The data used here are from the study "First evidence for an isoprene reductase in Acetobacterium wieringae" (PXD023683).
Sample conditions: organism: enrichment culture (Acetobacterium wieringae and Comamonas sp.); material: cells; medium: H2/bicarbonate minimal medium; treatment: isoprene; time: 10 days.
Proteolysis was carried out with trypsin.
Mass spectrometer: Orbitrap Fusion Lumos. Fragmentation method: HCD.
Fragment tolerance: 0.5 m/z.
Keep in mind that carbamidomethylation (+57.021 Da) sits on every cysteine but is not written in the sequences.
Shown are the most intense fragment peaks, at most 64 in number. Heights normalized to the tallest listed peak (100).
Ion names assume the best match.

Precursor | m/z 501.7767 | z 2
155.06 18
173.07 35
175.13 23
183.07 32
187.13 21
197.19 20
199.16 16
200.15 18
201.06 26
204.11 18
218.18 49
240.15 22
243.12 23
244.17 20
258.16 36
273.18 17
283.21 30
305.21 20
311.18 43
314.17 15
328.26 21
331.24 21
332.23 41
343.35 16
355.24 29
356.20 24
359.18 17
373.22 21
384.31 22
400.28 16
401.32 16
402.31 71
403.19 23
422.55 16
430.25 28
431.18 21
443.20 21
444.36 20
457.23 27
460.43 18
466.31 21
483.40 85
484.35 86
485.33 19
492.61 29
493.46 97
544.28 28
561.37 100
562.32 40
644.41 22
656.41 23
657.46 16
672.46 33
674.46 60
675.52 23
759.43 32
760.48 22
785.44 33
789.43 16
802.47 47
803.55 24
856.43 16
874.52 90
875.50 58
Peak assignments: y2 at 218.18 | y4 at 444.36 | y6 at 644.41 | y7 at 759.43 | y8 at 874.52 | b2 at 244.17 | b3 at 359.18 | b4 at 430.25 | b6 at 672.46 | b7 at 785.44 | b8 at 856.43 | y2-18 at 200.15 | y3 or a3 at 331.24 | y8 iso1 at 875.50
Ranked matches:
* KDDAELLAK (secure)
Mods: none
Chemical formula: C43H75N11O16
Monoisotopic mass: 1001.5393 Da
Precursor mass error: -0.5 ppm
Explained intensity: 23%
Cleavages seen: 8 of 8
Observed mass: 1001.539 Da
Order not shown by the fragments: none